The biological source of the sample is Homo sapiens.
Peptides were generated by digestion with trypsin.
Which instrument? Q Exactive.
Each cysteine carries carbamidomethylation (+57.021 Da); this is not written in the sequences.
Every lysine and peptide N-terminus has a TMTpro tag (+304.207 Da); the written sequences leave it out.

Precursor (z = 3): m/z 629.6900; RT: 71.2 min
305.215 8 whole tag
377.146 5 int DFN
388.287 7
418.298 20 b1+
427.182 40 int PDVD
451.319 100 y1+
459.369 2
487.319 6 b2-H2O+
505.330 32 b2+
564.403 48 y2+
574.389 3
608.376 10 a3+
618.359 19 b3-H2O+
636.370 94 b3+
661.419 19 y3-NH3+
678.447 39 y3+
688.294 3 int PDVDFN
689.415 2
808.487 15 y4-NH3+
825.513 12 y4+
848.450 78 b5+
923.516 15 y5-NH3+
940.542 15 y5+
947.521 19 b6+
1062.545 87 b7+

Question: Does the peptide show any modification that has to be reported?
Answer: Modifications to report: none.

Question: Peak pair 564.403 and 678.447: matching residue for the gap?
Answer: Taking the difference yields 114.044, in agreement with asparagine (N), residue mass 114.043.

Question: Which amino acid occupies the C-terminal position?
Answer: Residue: lysine (K).

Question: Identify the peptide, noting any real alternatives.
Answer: ISMPDVDFNLK (0.99)

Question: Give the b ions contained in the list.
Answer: b1, b2, b3, b5, b6 and b7.

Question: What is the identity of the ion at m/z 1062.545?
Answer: That's b7+ at m/z 1062.545, in other words the first 7 residues (ISMPDVD), charge 1+.